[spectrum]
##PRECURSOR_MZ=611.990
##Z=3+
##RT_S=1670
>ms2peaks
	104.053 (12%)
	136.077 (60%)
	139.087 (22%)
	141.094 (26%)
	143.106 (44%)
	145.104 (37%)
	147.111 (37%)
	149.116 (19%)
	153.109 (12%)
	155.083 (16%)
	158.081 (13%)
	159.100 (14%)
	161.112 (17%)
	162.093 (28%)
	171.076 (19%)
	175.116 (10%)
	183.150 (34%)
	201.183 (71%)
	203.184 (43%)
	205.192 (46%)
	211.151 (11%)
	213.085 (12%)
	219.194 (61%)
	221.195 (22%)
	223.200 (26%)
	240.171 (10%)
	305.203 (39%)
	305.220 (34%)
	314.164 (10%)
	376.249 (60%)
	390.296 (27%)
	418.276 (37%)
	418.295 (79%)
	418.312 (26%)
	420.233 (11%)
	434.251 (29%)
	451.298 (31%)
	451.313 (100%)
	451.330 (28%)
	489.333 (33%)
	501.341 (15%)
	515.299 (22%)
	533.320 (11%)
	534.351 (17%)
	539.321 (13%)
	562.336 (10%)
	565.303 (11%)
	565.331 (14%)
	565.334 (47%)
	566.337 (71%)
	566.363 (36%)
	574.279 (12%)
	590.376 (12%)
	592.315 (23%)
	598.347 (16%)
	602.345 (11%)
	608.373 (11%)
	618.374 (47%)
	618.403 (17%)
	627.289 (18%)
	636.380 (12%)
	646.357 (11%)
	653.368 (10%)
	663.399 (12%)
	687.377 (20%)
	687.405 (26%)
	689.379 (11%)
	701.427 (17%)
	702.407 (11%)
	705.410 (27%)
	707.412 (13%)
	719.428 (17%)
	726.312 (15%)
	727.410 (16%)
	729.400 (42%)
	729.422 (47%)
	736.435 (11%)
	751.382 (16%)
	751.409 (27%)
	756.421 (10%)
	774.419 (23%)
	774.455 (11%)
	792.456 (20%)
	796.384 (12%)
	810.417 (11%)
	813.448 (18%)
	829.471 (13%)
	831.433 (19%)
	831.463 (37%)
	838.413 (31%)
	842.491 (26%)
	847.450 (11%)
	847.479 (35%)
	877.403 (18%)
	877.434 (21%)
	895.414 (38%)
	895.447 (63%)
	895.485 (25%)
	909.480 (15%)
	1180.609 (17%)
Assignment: (+304.21)-IM(+15.99)ADSGPIYDK(+304.21)
How sure: 90%
Lower-ranked matches: none found
Chemical formula: C67[13C]14H132N18[15N]2O25S; Calculated mass: 1832.9804 Da; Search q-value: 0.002; Precursor neutral mass: 1832.948 Da
Peak identities:
- y1, 451.313
- y2, 566.337
- y3, 729.400
- y4, 842.491
- b1, 418.295
- b2, 565.331
- b3, 636.380
- b4, 751.409
- b5, 838.413
- b6, 895.447
- y8-H2O, 1180.609
- b6-H2O, 877.434
- a1, 390.296
- a3, 608.373
- immonium M, 104.053
- immonium Y, 136.077

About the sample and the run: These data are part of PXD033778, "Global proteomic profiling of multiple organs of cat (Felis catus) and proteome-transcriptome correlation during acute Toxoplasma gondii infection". The sample derives from Felis catus. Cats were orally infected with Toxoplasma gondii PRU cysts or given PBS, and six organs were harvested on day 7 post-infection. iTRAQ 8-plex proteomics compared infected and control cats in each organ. Recorded for this sample: time: 7 days post-infection. enzyme=trypsin. Note that the instrument was TripleTOF 5600.